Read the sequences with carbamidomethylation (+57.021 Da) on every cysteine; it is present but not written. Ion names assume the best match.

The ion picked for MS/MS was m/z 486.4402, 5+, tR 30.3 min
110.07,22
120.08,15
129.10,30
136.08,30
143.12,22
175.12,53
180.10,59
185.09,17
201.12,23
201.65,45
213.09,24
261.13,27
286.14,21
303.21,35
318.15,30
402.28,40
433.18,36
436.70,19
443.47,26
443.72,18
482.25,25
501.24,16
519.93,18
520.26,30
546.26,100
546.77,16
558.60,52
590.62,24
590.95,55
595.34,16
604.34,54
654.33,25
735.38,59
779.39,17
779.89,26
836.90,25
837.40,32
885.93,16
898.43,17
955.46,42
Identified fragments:
y(1)	175.12
y(2)	303.21
y(3)	402.28
y(3)++	201.65
y(5)	604.34
y(6)	735.38
y(9)++	546.77
y(14)++	779.39
y(14)+++	519.93
y(15)++	836.90
y(16)+++	590.62
b(2)	261.13
b(3)	318.15
b(5)	546.26
b(6)-CH4SO	595.34
internal-PD-CO	185.09
internal-PD	213.09
internal-GLD	286.14
internal-M[Oxidation]GLD	433.18
imm. H	110.07
imm. Y	136.08
y(14)+++ 13C	520.26
y(14)++ 13C	779.89
y(15)++ 13C	837.40
Candidate: IM[Oxidation]GLDLPDGGHLTHGYMSDVKR (firm, 99%)
Error: -1.2 ppm
Share of listed intensity explained: 63%
Bonds covered: 12 of 21
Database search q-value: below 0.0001
Source protein: Serine hydroxymethyltransferase, mitochondrial (SHMT2, P34897)
Protein positions: 161-182
Organism: Homo sapiens
Order not shown by the fragments: I1-M2, L4-D5, G9-T13, H14-Y16, S18-D19

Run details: The sample is from Homo sapiens. Lysates of 293T cells transfected with Flag-DCLK1 were immunoprecipitated with anti-Flag antibody or control IgG on Protein A+G agarose; LC-MS/MS on Q Exactive Plus. Sample details: strain: HEK293T; material: cell lysate immunoprecipitate; genotype: Flag-DCLK1 overexpression; extract: co-immunoprecipitation. Proteolytic enzyme: trypsin. Spectra from Q Exactive Plus, fragmentation method HCD.